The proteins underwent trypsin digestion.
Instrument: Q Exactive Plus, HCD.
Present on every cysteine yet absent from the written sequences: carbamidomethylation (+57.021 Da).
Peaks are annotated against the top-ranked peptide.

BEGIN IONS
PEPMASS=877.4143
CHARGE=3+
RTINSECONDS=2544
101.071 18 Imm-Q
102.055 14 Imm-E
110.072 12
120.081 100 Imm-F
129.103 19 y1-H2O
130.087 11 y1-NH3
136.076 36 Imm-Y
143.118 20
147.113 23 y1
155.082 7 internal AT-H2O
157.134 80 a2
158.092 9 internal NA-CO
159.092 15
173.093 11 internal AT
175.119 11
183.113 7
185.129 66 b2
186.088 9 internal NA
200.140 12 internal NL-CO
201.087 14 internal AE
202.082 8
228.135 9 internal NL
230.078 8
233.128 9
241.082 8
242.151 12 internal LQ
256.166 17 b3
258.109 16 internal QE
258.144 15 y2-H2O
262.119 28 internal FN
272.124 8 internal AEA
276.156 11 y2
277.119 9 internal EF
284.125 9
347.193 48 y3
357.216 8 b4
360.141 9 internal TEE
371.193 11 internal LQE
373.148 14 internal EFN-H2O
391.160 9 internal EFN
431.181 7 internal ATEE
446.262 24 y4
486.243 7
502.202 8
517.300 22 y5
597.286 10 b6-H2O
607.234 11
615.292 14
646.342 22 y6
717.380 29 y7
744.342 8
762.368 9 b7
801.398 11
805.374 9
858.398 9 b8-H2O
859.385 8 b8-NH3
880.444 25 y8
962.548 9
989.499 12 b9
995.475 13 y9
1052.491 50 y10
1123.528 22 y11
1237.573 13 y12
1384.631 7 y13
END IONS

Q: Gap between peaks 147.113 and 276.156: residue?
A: A residue mass of 129.043, that of glutamate (E), matches the observed gap of 129.043.

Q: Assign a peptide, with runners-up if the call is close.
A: AIATEEFNLQEFNAGDYAEAVAEK
Estimated probability: 0.99

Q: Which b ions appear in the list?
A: b2, b3, b4, b7 and b9.

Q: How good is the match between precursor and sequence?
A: Theoretical m/z = 877.4134, thus error = +1.0 ppm.